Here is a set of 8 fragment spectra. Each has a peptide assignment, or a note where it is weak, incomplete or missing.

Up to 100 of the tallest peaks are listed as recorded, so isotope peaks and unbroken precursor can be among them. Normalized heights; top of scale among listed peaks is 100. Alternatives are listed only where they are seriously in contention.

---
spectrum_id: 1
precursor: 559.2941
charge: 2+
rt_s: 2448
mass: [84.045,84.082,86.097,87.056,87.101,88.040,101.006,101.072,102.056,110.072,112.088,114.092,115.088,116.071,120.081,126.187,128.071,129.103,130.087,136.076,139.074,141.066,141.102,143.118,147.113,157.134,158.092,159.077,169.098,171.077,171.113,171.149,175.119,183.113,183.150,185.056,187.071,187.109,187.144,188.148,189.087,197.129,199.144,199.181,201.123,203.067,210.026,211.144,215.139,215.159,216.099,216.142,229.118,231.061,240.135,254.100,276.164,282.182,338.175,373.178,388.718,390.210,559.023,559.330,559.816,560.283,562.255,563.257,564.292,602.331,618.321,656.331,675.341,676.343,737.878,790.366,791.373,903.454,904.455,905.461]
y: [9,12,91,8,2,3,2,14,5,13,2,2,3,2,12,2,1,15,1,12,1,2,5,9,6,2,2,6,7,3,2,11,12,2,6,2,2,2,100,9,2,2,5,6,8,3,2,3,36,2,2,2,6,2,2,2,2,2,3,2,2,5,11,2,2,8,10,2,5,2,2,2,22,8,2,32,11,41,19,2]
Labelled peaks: 86.097 imm. L/I; 87.056 imm. N; 87.101 imm. L/I+i; 88.040 imm. D; 112.088 imm. R-17; 158.092 y(1)-17; 175.119 y(1); 187.144 a(2); 188.148 a(2)+i; 197.129 b(2)-18; 201.123 int(LD-28); 215.139 b(2); 216.099 int(NT); 216.142 b(2)+i; 229.118 int(LD); 276.164 y(2); 338.175 y(5)(2+); 373.178 y(3)-17; 390.210 y(3); 562.255 y(4); 563.257 y(4)+i; 675.341 y(5); 676.343 y(5)+i; 790.366 y(6); 791.373 y(6)+i; 903.454 y(7); 904.455 y(7)+i; 905.461 y(7)+2i
Peptide: TLLDID[Carbamidomethyl]NTR
Posterior probability: 75%
Runners-up: another sequence or form, 25%

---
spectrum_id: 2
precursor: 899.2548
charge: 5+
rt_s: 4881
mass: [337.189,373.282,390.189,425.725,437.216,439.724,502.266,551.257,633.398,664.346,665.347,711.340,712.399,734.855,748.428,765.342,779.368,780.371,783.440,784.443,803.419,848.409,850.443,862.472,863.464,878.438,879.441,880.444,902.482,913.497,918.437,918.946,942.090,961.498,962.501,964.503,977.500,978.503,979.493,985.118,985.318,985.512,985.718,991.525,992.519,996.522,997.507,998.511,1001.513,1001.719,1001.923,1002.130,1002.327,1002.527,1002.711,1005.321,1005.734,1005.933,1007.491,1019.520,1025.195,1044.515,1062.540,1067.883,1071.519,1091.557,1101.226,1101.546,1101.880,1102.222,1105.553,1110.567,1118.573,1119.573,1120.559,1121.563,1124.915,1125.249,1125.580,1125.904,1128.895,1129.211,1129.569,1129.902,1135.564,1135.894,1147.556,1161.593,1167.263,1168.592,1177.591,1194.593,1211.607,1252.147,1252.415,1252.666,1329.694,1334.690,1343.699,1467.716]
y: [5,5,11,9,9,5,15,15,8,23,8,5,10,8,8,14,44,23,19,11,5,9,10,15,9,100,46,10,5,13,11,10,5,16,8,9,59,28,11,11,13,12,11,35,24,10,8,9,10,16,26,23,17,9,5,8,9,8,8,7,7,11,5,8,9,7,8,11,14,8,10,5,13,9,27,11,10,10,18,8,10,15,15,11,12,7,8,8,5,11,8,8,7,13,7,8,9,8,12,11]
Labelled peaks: 373.282 y(3); 390.189 b(7)(2+); 437.216 b(4); 439.724 b(8)(2+); 551.257 b(5); 633.398 y(5); 664.346 b(6); 665.347 b(6)+i; 748.428 y(6); 779.368 b(7); 780.371 b(7)+i; 848.409 b(15)(2+); 850.443 a(8); 862.472 y(7); 878.438 b(8); 879.441 b(8)+i; 880.444 b(8)+2i; 913.497 y(8)-64; 918.437 y(16)(2+); 918.946 y(16)(2+)+i; 977.500 y(8); 978.503 y(8)+i; 991.525 b(9); 1067.883 y(28)(3+); 1101.226 b(30)(3+); 1120.559 b(10); 1121.563 b(10)+i; 1124.915 y(30)(3+); 1125.249 y(30)(3+)+i; 1125.580 y(30)(3+)+2i; 1177.591 b(11); 1252.147 b(23)-17(2+)
Peptide: LGEHNIDVLEGNEQFINAAKIITHPNFN[Deamidated]GNTLDNDIM[Oxidation]LIK
Posterior probability: 45%
Runners-up: LGEHNIDVLEGNEQFINAAKIITHPN[Deamidated]FNGNTLDNDIM[Oxidation]LIK, 10%; LGEHNIDVLEGNEQFINAAKIITHPNFNGN[Deamidated]TLDNDIM[Oxidation]LIK, 10%; LGEHNIDVLEGNEQFIN[Deamidated]AAKIITHPNFNGNTLDNDIM[Oxidation]LIK, 10%; another sequence or form, 25%

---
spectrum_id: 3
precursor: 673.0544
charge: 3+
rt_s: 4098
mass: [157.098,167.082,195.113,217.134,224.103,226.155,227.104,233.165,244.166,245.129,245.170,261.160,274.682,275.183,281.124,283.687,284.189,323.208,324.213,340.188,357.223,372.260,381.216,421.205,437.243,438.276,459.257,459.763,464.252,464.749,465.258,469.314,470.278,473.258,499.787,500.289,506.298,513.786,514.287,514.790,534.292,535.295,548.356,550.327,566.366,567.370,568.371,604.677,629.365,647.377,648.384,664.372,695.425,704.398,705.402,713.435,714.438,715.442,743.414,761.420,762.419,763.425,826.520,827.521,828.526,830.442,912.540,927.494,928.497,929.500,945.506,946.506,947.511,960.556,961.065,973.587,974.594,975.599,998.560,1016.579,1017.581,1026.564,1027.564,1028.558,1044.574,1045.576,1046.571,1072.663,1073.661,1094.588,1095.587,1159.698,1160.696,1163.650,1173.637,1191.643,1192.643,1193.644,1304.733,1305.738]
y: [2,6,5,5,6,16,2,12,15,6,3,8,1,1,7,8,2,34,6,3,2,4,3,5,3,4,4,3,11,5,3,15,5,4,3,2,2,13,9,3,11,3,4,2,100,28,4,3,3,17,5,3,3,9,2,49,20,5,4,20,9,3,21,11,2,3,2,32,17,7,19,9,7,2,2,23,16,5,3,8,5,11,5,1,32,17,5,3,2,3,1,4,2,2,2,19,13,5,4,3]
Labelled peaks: 195.113 b(2); 217.134 int(FP-28); 226.155 y(2)-18; 227.104 int(PE); 233.165 int(FI-28); 244.166 y(2); 245.129 int(FP); 245.170 y(2)+i; 261.160 int(FI); 283.687 y(5)(2+); 284.189 y(5)(2+)+i; 323.208 int(PPK); 324.213 int(PPK)+i; 340.188 int(PEL); 357.223 y(6)(2+); 372.260 y(3); 421.205 b(4); 437.243 int(PPEL); 469.314 y(4); 470.278 int(FPPK); 506.298 a(5); 534.292 b(5); 535.295 b(5)+i; 550.327 int(PPELL); 566.366 y(5); 567.370 y(5)+i; 568.371 y(5)+2i; 629.365 b(6)-18; 647.377 b(6); 648.384 b(6)+i; 704.398 b(7); 705.402 b(7)+i; 713.435 y(6); 714.438 y(6)+i; 715.442 y(6)+2i; 743.414 b(8)-18; 761.420 b(8); 762.419 b(8)+i; 763.425 b(8)+2i; 826.520 y(7); 827.521 y(7)+i; 828.526 y(7)+2i; 927.494 b(10)-18; 928.497 b(10)-18+i; 929.500 b(10)-18+2i; 945.506 b(10); 946.506 b(10)+i; 947.511 b(10)+2i; 960.556 y(18)(2+); 961.065 y(18)(2+)+i; 973.587 y(8); 974.594 y(8)+i; 975.599 y(8)+2i; 1016.579 a(11); 1017.581 a(11)+i; 1026.564 b(11)-18; 1027.564 b(11)-18+i; 1028.558 b(11)-18+2i; 1044.574 b(11); 1045.576 b(11)+i; 1046.571 b(11)+2i; 1072.663 y(9); 1073.661 y(9)+i; 1159.698 y(10); 1160.696 y(10)+i; 1163.650 a(12); 1173.637 b(12)-18; 1191.643 b(12); 1192.643 b(12)+i; 1193.644 b(12)+2i; 1304.733 b(13); 1305.738 b(13)+i
Peptide: PPPELLGGPSVFIFPPKPK
Posterior probability: 99%
Mods: none; Monoisotopic mass: 2016.1448 Da; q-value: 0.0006

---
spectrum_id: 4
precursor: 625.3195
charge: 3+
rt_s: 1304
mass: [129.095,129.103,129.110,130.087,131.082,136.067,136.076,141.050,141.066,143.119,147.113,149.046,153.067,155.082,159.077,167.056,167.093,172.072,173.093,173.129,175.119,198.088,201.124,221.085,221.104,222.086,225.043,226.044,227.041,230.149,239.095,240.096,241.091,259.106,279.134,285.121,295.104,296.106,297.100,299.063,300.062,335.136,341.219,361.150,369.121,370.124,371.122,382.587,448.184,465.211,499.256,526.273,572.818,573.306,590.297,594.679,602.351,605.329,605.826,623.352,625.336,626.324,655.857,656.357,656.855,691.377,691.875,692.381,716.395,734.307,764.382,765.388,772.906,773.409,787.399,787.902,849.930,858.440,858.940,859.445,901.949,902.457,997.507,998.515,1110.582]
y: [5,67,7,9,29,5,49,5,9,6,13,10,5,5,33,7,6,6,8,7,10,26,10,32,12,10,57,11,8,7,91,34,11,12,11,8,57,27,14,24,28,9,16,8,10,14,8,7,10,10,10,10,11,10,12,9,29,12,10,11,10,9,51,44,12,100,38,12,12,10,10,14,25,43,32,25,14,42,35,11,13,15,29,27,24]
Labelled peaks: 129.103 y(1)-18; 130.087 y(1)-17; 131.082 a(2); 136.076 imm. Y; 141.066 b(2)-18; 147.113 y(1); 155.082 int(AT-18); 159.077 b(2); 172.072 int(GN); 173.093 int(AT); 173.129 int(TV-28); 198.088 b(3)-18; 201.124 int(TV); 230.149 int(TK); 241.091 int(SGN-18); 259.106 int(SGN); 335.136 int(GNY); 499.256 y(8)(2+); 602.351 y(5); 605.329 y(10)(2+); 605.826 y(10)(2+)+i; 655.857 y(11)(2+); 656.357 y(11)(2+)+i; 656.855 y(11)(2+)+2i; 691.377 y(12)(2+); 691.875 y(12)(2+)+i; 692.381 y(12)(2+)+2i; 716.395 y(6); 772.906 y(13)(2+); 773.409 y(13)(2+)+i; 849.930 y(15)-17(2+); 858.440 y(15)(2+); 858.940 y(15)(2+)+i; 859.445 y(15)(2+)+2i; 901.949 y(16)(2+); 902.457 y(16)(2+)+i; 997.507 y(8); 998.515 y(8)+i; 1110.582 y(9)
Peptide: ASGNYATVISH[Carbamidomethyl]NPETKK
Posterior probability: 70%
Runners-up: another sequence or form, 30%

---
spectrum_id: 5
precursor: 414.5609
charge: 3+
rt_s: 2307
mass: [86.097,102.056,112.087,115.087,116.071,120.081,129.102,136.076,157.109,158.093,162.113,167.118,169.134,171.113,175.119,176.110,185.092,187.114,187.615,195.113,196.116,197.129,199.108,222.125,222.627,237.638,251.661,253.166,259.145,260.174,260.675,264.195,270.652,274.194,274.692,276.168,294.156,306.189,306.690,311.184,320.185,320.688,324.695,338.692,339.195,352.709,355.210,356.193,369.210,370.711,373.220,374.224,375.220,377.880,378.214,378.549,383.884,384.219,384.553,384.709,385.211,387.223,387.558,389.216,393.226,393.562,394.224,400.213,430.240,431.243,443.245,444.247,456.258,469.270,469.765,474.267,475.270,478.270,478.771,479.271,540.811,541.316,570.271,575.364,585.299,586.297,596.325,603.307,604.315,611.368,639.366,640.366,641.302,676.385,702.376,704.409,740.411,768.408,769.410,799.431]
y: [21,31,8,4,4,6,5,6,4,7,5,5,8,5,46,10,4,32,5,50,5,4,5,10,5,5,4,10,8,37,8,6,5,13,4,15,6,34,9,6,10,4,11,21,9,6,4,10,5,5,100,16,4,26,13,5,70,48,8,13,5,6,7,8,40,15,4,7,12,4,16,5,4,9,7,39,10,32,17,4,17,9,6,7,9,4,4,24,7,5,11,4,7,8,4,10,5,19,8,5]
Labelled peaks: nothing assigned
Peptide: no reliable match

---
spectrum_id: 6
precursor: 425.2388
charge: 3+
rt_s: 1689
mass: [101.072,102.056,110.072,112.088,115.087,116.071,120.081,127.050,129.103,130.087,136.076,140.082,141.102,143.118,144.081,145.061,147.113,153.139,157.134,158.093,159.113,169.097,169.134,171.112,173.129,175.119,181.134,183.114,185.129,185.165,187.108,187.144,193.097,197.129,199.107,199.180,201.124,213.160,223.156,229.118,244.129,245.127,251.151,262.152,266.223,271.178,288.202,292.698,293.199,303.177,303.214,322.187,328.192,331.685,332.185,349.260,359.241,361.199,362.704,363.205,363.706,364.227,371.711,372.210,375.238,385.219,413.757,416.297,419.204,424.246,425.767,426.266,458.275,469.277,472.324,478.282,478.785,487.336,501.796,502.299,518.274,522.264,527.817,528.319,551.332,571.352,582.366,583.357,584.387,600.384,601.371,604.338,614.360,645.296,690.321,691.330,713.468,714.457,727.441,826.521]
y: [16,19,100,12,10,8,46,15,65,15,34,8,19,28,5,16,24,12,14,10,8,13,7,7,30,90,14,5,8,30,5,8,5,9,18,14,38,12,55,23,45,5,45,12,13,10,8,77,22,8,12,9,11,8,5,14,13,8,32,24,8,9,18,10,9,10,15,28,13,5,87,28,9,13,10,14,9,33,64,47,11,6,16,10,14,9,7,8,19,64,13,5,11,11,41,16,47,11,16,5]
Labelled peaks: 112.088 imm. R-17; 120.081 imm. F; 145.061 a(1); 158.093 y(1)-17; 175.119 y(1); 244.129 a(2); 292.698 y(5)(2+); 293.199 y(5)(2+)+i; 303.214 y(2); 416.297 y(3); 419.204 int(FRD); 487.336 y(4); 501.796 y(8)(2+); 502.299 y(8)(2+)+i; 518.274 int(VFRD); 551.332 y(9)(2+); 584.387 y(5); 690.321 b(5); 691.330 b(5)+i
Peptide: [Carbamidomethyl]-DVFRDPALKR
Posterior probability: 70%
Runners-up: D[Carbamidomethyl]VFRDPALKR, 15%

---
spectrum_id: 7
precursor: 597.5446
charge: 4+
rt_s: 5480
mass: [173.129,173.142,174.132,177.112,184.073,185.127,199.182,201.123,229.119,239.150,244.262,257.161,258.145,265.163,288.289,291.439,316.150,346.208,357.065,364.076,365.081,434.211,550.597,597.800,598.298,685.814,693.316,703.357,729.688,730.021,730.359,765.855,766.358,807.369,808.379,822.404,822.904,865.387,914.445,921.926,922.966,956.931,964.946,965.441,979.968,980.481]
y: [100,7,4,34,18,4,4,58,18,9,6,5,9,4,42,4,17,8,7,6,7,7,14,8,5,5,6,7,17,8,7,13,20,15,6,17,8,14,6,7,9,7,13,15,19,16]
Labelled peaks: 173.129 a(2); 174.132 a(2)+i; 185.127 int(IA); 201.123 b(2); 229.119 int(LD); 257.161 y(2)-18; 258.145 y(2)-17; 316.150 b(3); 346.208 y(3); 703.357 y(6); 729.688 y(19)(3+); 730.021 y(19)(3+)+i; 730.359 y(19)(3+)+2i; 765.855 y(13)(2+); 766.358 y(13)(2+)+i; 822.404 y(14)(2+); 822.904 y(14)(2+)+i; 964.946 b(17)(2+); 965.441 b(17)(2+)+i; 979.968 y(17)(2+)
Peptide: SLDLDSIIAEVKAQYEDIAQK plus a calcium ion in place of two protons (+37.947 Da), site not determined
Posterior probability: 40%
Runners-up: another sequence or form, 60%

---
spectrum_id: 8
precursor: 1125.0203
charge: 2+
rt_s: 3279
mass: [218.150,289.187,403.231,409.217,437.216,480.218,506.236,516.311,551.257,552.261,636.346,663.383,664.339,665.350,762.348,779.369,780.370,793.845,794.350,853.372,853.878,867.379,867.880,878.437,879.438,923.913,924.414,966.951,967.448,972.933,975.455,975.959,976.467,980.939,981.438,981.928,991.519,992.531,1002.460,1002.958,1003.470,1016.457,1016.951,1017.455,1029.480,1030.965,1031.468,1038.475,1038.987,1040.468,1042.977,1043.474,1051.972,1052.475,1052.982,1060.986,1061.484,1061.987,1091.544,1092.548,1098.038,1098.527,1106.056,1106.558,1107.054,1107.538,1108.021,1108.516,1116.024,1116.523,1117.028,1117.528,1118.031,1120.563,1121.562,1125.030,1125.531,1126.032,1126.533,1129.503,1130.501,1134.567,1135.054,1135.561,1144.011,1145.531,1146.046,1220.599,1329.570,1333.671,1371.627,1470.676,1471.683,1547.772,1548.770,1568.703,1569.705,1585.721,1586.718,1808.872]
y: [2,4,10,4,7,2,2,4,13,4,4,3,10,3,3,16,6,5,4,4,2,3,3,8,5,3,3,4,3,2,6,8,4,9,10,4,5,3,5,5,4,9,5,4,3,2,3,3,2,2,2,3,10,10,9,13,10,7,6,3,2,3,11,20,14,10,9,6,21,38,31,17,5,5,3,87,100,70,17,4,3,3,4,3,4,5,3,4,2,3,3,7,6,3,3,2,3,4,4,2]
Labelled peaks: 218.150 y(2); 289.187 y(3); 403.231 y(4); 409.217 a(4); 437.216 b(4); 516.311 y(5); 551.257 b(5); 552.261 b(5)+i; 636.346 a(6); 663.383 y(6); 664.339 b(6); 793.845 b(14)(2+); 794.350 b(14)(2+)+i; 867.379 b(15)(2+); 867.880 b(15)(2+)+i; 923.913 b(16)(2+); 924.414 b(16)(2+)+i; 966.951 y(17)-17(2+); 967.448 y(17)-17(2+)+i; 975.455 y(17)(2+); 975.959 y(17)(2+)+i; 976.467 y(17)(2+)+2i; 980.939 b(17)(2+); 981.438 b(17)(2+)+i; 1016.457 b(18)(2+); 1016.951 b(18)(2+)+i; 1017.455 b(18)(2+)+2i; 1029.480 b(9); 1030.965 y(18)-18(2+); 1031.468 y(18)-18(2+)+i; 1042.977 b(19)-18(2+); 1043.474 b(19)-18(2+)+i; 1051.972 b(19)(2+); 1052.475 b(19)(2+)+i; 1052.982 b(19)(2+)+2i; 1091.544 y(10); 1092.548 y(10)+i; 1116.024 precursor-18(2+); 1116.523 precursor-17(2+); 1117.028 precursor-17(2+)+i; 1117.528 precursor-17(2+)+2i; 1118.031 precursor-17(2+)+3i; 1125.030 precursor(2+); 1125.531 precursor(2+)+i; 1126.032 precursor(2+)+2i; 1126.533 precursor(2+)+3i; 1220.599 y(11); 1329.570 b(12); 1333.671 y(12); 1568.703 y(14)-17; 1569.705 y(14)-17+i; 1585.721 y(14); 1586.718 y(14)+i
Peptide: LGEHNIDVLEGNEQFINAAK with a calcium ion in place of two protons (+37.947 Da); the site is not settled
Posterior probability: 90%

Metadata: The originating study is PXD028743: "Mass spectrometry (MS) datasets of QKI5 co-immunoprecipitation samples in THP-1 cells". The biological source of the sample is Homo sapiens. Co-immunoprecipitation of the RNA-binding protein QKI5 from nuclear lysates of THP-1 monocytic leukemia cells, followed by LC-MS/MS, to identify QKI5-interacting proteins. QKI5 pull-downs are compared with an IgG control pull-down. Sample details: strain: THP-1; material: nuclear lysate; treatment: anti-QKI5 immunoprecipitation. Cleavage enzyme: trypsin. The mass spectrometer used was Q Exactive, with HCD as the fragmentation method.